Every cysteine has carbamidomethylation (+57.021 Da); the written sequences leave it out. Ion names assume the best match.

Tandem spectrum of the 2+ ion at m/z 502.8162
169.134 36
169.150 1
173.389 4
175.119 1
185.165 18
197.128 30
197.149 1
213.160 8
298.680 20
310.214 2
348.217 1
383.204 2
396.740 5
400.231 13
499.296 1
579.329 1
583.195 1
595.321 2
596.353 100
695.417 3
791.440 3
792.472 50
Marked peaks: int(VP-CO) 169.134, y1 175.119, a2 185.165, int(VP) 197.128, b2 213.160, y5++ 298.680, b3 310.214, y6++ 348.217, y3-NH3 383.204, y7++ 396.740, y3 400.231, y4 499.296, y5-NH3 579.329, y5 596.353, y6 695.417, y7 792.472
Call: IVPVPVPQR
How sure: 0.99
Runners-up: nothing close
Chemical formula: C47H81N13O11
Monoisotopic mass: 1003.6179 Da
Mass error: -0.0 ppm
Matched intensity: 96%
Protein's organism: Ferrimicrobium acidiphilum
Precursor neutral mass: 1003.618 Da
Stretches of unproven order: I1-V2, P7-Q8

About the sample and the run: Taxonomy: Ferrimicrobium acidiphilum DSM 19497. The sample: run type: fraction series; strain: DSM 19497; material: cells; fraction: basic reverse phase fraction 11. Proteins were subjected to digestion with trypsin. The mass spectrometer used was Orbitrap Fusion, with HCD as the fragmentation method.